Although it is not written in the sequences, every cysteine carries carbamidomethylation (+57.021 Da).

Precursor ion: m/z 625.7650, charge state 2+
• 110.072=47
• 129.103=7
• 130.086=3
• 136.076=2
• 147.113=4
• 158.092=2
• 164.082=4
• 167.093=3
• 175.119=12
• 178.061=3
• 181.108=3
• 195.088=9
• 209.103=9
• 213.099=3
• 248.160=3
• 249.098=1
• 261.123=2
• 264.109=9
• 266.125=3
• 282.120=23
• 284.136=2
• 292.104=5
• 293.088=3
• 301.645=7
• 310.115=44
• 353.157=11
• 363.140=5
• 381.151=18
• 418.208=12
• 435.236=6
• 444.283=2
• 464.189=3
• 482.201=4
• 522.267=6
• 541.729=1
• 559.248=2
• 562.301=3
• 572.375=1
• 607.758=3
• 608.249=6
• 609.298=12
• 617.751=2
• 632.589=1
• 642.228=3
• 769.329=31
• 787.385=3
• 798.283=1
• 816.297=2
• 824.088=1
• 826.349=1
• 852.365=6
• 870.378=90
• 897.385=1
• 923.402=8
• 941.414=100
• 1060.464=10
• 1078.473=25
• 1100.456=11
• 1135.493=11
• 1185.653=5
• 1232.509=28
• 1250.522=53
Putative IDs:
1. N[Deamidated]GHATCSSPYR (confident)
Theoretical neutral mass: 1249.5146 Da
Precursor error: +0.7 ppm
Intensity explained: 84%
Bond coverage: 9 of 10
Organism: Xenopus laevis
Observed mass: 1249.515 Da
Order not shown by the fragments: P9-Y10
Peak labels: 941.414 is y8, 870.378 is y7, 1250.522 is prec, 110.072 is imm. H, 310.115 is b3, 769.329 is y6, 1078.473 is y9, 282.120 is a3, 381.151 is b4, 418.208 is y3-NH3, 609.298 is y5, 175.119 is y1, 1135.493 is y10, 353.157 is a4, 1060.464 is y9-H2O, 195.088 is GH internal, 209.103 is HA internal, 923.402 is y8-H2O, 852.365 is y7-H2O, 435.236 is y3, 522.267 is y4, 363.140 is b4-H2O, 292.104 is b3-H2O, 482.201 is b5, 266.125 is GHA internal, 181.108 is HA-CO internal, 293.088 is b3-NH3, 167.093 is GH-CO internal, 642.228 is b6, 464.189 is b5-H2O, 136.076 is imm. Y, 158.092 is y1-NH3, 261.123 is PY internal, 559.248 is y10-H2O++, 816.297 is b8, 798.283 is b8-H2O

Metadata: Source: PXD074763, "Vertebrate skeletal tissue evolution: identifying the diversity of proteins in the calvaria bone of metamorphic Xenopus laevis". Sample species: Xenopus laevis. Recorded for this sample: material: calvaria bone (frontoparietal); time: stage NF60 (metamorphic tadpole). The proteins underwent trypsin digestion. Run on Q Exactive HF-X. The peak lists were processed by MaxQuant, which moves fragments of known charge to their 1+ m/z.